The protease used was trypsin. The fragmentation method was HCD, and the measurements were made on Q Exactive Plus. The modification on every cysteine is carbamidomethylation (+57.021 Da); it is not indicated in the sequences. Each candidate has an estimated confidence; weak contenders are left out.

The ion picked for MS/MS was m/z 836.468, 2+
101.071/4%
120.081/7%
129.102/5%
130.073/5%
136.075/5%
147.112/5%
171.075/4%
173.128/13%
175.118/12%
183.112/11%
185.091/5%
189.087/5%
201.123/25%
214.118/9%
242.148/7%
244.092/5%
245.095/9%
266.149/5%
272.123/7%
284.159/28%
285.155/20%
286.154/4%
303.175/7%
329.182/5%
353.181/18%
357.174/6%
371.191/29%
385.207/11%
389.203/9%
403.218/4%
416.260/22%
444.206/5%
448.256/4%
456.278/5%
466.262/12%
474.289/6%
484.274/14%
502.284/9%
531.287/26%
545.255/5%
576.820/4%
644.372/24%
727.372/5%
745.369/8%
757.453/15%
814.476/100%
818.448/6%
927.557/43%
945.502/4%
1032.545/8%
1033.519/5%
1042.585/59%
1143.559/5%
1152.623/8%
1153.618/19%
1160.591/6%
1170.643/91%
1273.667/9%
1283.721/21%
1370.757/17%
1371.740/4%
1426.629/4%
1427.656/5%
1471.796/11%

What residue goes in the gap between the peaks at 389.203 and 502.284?
Taking the difference yields 113.081, in agreement with leucine or isoleucine (L/I), residue mass 113.084.

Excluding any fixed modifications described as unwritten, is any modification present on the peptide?
None.

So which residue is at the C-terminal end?
Arginine, i.e. R.

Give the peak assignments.
175.118,y1 +R
303.175,y2 +Q
416.260,y3 +L
531.287,y4 +D
644.372,y5 +L
757.453,y6 +L
814.476,y7 +G
927.557,y8 +I
1042.585,y9 +D
1170.643,y10 +Q
1283.721,y11 +I
1370.757,y12 +S
1471.796,y13 +T
201.123,b2 +VT
389.203,b4 +TS
502.284,b5 +I
745.369,b7 +QD
1152.623,y10-H2O
1153.618,y10-NH3
576.820,y10-H2O++
183.112,b2-H2O
284.159,b3-H2O
371.191,b4-H2O
484.274,b5-H2O
173.128,a2
474.289,a5
171.075,int. TS-H2O
189.087,int. TS
242.148,int. IQ
244.092,int. QD
329.182,int. SIQ
357.174,int. IQD
403.218,int. TTSI
444.206,int. SIQD
101.071,Q immonium

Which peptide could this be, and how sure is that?
VTTSIQDIGLLDLQR [very strong, 99%]

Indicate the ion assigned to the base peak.
mz=814.476; ion=y7; description=the last 7 residues (GLLDLQR), charge 1+

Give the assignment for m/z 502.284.
That peak, m/z 502.284, is b5: the first 5 residues (VTTSI), charge 1+.

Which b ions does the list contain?
b2, b4, b5 and b7.